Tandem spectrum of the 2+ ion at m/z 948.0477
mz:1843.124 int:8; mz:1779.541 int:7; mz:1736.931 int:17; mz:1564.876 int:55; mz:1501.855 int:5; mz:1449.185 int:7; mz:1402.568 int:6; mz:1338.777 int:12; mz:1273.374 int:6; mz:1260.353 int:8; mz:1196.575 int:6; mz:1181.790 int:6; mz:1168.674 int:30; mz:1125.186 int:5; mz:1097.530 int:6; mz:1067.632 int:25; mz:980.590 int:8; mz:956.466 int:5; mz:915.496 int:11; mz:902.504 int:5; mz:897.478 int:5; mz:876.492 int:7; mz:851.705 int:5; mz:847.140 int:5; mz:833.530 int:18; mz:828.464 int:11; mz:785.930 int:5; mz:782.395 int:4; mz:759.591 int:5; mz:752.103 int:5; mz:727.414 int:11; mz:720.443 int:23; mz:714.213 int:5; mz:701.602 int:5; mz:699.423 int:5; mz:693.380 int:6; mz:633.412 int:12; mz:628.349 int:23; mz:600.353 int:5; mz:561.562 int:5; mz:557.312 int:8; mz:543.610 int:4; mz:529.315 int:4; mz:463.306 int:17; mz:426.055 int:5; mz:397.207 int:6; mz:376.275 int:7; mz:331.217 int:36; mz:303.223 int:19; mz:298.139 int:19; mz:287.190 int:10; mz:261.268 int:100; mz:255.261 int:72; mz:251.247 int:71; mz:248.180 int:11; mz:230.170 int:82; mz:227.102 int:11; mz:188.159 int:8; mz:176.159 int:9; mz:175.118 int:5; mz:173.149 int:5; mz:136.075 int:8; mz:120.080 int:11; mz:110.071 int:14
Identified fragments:
120.080 imm. F
230.170 cleaved tag
298.139 internal PEA
303.223 a1
331.217 b1
376.275 y1
397.207 internal PEAV
463.306 y2
529.315 a3
557.312 b3
600.353 a4
628.349 b4
633.412 y4
699.423 a5
720.443 y5
727.414 b5
828.464 b6
833.530 y6
897.478 b7-H2O
915.496 b7
980.590 y7
1067.632 y8
1168.674 y9
1338.777 y11
1564.876 y13
Peptide: (tmt)-TPEAVTSFLSGLSK(tmt), 99%
Mods: a TMT 6/10/11-plex tag on the N-terminus and a TMT 6/10/11-plex tag on K14
Share of listed intensity explained: 49%
Backbone bonds with an ion: 11 of 13
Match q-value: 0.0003
Order not shown by the fragments: P2-E3, G11-L12

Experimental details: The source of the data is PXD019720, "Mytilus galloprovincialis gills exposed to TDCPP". organism=Mytilus galloprovincialis. The proteins had been digested by trypsin. The instrument used was LTQ Orbitrap Elite.